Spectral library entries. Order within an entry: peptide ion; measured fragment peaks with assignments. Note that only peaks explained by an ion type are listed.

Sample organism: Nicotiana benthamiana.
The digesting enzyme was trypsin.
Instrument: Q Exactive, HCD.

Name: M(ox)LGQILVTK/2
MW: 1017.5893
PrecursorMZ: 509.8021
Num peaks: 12
197.128 13 b2-CH4SO+
233.131 100 a2+
248.160 44 y2+
261.126 24 b2+
299.171 15 int(LGQ)
347.228 25 y3+
412.257 16 int(LGQI)
460.313 27 y4+
477.803 21 precursor-CH4SO++
573.397 13 y5+
758.475 89 y7+
871.560 15 y8+
P(correct): 99%

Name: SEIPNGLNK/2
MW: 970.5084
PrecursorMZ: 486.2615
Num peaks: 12
189.087 35 a2+
217.082 82 b2+
261.155 7 y2+
269.125 6 int(PNG)
321.681 9 y6++
382.205 6 int(IPNG)
431.261 7 y4+
496.253 5 int(PNGLN)
545.304 7 y5+
625.333 11 y6-NH3+
642.357 100 y6+
755.436 18 y7+
P(correct): 99%

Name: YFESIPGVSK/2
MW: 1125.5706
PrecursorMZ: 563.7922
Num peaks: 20
155.081 5 int(PG)
217.081 3 int(ES)
234.144 10 y2+
249.122 6 int(FE-CO)
254.149 8 int(PGV)
277.118 6 int(FE)
283.143 79 a2+
311.138 17 b2+
341.180 6 int(PGVS)
346.140 3 int(FES-H2O)
364.148 3 int(FES)
390.234 3 y4+
469.275 7 y5-H2O+
487.286 100 y5+
509.201 4 b4-H2O+
600.370 6 y6+
687.400 21 y7+
798.435 8 y8-H2O+
816.443 41 y8+
963.512 11 y9+
P(correct): 99%